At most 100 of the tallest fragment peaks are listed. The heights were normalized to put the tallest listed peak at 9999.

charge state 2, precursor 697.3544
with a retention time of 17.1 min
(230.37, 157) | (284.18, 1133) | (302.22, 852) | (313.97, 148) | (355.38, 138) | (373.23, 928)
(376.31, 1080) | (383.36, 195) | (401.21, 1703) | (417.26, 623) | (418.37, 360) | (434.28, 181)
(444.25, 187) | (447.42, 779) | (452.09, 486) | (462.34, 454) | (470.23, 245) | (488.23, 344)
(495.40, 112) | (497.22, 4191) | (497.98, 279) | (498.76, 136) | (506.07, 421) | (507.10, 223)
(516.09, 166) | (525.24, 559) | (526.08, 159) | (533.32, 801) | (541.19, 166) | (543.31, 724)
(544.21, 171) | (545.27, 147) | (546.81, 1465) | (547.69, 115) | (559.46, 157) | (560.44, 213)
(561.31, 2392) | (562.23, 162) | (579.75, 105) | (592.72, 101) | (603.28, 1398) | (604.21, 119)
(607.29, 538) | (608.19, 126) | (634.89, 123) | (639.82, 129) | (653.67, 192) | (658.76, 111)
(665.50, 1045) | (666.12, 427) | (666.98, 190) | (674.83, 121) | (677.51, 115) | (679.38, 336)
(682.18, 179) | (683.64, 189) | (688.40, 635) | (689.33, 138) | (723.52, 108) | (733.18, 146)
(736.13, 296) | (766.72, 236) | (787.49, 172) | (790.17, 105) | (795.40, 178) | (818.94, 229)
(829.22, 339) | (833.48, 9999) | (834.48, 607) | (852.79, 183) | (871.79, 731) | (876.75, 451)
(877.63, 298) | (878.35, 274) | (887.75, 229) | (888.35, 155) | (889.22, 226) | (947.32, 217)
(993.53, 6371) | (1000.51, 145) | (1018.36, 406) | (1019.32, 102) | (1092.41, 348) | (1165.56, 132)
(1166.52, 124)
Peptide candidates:
  STLVC(+57.02)PEC(+57.02)AK(+229.16) (very high)
PTMs: carbamidomethylation on C5, carbamidomethylation on C8 and a TMT 6/10/11-plex tag on K10; Chemical formula: C55[13C]4H101N14[15N]O19S2; Monoisotopic mass: 1392.6944 Da; Mass error: -0.1 ppm; Cleavages seen: 7 of 9; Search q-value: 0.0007; Order taken from the database: S1-T2, P6-E7
Ion assignments:
833.48: y5
993.53: y6
497.22: y6++
561.31: b5
401.21: b4
546.81: y7++
603.28: y8++
284.18: b3-H2O
376.31: y1
373.23: a4
302.22: b3
533.32: a5
447.42: y2
543.31: b5-H2O
688.40: parent-H2O++
417.26: y5++
834.48: y5 13C
607.29: y3
1018.36: b9
947.32: b8
544.21: b5-H2O 13C
562.23: b5 13C
608.19: y3 13C
1019.32: b9 13C

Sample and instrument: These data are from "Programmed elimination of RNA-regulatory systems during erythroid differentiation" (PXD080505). The study covers Homo sapiens and Mus musculus. The protein sample was treated with trypsin for digestion. How were the ions fragmented? By CID. The fragment scans are low resolution (about ±0.5 m/z).